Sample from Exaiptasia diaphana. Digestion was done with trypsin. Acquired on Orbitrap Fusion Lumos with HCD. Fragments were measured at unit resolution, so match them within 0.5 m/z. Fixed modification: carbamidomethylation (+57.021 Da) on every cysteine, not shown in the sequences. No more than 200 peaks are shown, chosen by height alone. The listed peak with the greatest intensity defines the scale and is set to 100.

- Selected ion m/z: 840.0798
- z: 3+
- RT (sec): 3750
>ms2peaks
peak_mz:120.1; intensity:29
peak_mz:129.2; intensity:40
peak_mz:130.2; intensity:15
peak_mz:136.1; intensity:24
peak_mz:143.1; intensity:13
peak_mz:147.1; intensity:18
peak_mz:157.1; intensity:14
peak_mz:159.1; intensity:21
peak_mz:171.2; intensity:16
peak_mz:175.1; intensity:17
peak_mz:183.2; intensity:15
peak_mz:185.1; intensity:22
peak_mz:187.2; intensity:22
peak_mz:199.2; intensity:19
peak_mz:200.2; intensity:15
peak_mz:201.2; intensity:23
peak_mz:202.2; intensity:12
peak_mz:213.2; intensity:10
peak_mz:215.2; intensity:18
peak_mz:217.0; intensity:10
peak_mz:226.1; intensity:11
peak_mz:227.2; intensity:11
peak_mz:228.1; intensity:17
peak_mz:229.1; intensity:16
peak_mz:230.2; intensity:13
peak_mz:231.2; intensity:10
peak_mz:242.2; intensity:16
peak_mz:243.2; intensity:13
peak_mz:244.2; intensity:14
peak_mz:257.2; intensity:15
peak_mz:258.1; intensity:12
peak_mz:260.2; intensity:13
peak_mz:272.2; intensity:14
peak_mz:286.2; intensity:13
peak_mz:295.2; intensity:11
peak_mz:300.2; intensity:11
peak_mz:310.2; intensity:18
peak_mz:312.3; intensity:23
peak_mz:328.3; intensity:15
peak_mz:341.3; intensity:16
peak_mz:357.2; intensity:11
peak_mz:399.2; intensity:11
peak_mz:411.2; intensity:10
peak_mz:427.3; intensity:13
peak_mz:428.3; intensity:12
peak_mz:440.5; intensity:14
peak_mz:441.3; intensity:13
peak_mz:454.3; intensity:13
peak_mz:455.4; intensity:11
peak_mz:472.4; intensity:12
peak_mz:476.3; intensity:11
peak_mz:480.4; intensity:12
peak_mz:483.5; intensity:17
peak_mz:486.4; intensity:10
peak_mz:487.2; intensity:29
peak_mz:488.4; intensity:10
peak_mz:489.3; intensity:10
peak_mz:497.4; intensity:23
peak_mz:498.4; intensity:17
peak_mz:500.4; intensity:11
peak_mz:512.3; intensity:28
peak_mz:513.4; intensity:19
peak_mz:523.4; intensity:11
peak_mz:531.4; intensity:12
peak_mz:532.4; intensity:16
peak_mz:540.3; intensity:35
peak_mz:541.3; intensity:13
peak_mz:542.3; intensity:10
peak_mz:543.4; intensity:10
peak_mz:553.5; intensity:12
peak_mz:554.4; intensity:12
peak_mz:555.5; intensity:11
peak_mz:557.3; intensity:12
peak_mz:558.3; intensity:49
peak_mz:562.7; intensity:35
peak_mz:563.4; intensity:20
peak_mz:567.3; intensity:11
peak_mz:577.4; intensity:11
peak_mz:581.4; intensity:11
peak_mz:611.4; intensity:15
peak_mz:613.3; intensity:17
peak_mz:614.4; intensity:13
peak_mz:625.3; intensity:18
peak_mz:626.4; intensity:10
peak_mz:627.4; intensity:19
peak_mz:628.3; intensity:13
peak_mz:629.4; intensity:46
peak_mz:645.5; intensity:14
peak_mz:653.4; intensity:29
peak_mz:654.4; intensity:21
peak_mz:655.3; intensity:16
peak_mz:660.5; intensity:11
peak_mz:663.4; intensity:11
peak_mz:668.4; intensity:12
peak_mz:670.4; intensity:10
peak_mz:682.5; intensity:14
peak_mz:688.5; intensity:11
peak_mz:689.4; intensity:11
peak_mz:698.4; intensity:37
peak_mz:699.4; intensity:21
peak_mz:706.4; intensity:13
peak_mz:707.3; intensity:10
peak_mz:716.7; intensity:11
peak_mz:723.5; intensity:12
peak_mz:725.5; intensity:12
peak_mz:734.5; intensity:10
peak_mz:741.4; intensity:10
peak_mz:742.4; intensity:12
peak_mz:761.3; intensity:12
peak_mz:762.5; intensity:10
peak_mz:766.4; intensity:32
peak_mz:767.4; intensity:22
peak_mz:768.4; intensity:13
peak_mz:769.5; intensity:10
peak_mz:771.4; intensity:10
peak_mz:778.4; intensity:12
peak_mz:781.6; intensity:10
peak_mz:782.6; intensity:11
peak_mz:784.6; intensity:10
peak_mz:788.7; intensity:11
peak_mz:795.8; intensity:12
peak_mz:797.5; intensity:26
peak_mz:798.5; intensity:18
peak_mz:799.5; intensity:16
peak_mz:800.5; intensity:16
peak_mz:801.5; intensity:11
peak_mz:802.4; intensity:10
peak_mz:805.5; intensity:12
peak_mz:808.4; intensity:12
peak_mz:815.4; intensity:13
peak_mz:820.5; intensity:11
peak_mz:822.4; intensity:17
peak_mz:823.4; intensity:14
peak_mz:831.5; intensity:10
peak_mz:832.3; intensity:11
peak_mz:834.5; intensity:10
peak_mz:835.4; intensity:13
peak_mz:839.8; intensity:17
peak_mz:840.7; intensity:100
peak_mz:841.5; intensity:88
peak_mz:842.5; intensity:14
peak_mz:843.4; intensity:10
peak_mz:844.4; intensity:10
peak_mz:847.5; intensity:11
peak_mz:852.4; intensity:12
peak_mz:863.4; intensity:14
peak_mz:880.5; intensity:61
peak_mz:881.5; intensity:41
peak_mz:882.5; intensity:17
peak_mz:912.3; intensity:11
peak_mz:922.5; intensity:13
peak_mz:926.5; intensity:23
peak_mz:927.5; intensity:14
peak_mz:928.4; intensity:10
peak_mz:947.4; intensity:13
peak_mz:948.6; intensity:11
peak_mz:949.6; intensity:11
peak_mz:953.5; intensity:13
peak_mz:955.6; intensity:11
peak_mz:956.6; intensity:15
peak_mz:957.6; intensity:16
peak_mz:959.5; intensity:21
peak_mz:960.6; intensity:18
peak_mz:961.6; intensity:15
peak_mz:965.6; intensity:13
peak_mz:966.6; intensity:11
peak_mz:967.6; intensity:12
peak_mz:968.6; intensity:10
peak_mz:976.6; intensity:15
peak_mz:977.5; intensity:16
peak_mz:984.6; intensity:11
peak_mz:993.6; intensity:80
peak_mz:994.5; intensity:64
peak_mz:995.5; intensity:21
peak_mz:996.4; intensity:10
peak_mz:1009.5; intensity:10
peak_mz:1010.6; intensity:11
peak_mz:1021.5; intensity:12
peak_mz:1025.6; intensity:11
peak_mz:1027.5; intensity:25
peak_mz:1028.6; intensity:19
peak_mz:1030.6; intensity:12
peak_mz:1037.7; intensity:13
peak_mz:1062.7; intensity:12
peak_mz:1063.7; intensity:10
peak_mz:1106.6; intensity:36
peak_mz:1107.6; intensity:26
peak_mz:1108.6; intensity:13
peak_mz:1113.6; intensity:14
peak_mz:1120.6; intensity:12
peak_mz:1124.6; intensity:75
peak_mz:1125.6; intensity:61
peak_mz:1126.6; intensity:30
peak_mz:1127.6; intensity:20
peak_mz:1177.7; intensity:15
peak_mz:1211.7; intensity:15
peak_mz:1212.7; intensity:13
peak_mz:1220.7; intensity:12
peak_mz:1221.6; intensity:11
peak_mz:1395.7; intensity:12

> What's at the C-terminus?
K = lysine.

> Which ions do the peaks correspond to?
129.2 → y1-H2O
136.1 → immonium Y
147.1 → y1
159.1 → a2
187.2 → b2
310.2 → y2
411.2 → y3
512.3 → y4
540.3 → b5
541.3 → b5+i
627.4 → y5
653.4 → b6
698.4 → y6
699.4 → y6+i
766.4 → b7
797.5 → y7
863.4 → b8-NH3
880.5 → b8
881.5 → b8+i
926.5 → y8
927.5 → y8+i
976.6 → b9-NH3
993.6 → b9
994.5 → b9+i
1010.6 → y9-NH3
1027.5 → y9
1028.6 → y9+i
1106.6 → b10
1124.6 → y10
1125.6 → y10+i
1211.7 → y11
1212.7 → y11+i
1220.7 → b11
1221.6 → b11+i

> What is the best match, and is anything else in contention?
* DASEHIINLLNSSPTEVADTTYK - 0.99

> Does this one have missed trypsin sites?
Missed sites: 0.

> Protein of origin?
Caprin-1 dimerization domain-containing protein (A0A913WSZ2), residues 179 to 201.

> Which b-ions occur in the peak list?
b2, b5, b6, b7, b8, b9, b10 and b11.